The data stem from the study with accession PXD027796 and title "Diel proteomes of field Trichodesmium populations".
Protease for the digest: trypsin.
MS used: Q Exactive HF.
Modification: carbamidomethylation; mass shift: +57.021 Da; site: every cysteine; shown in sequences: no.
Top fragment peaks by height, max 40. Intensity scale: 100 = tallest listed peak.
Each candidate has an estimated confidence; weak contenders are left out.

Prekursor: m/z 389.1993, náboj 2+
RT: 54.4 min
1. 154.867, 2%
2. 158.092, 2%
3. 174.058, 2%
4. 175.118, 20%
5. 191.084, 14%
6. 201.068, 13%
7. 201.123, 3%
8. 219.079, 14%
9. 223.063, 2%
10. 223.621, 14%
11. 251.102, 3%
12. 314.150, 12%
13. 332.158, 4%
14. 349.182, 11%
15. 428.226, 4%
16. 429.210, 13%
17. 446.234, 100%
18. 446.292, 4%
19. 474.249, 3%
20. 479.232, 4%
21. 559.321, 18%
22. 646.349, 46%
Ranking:
* MSLPSSR (99%)
PTMs: none
Formula: C31H56N10O11S
Theoretical neutral mass: 776.3851 Da
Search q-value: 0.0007
Observed mass: 776.384 Da
Fragment annotation: 158.092 [y1-NH3], 175.118 [y1], 191.084 [a2], 201.068 [b2-H2O], 201.123 [internal SL], 219.079 [b2], 223.621 [y4^2], 314.150 [b3-H2O], 332.158 [b3], 349.182 [y3], 428.226 [y4-H2O], 446.234 [y4], 559.321 [y5], 646.349 [y6]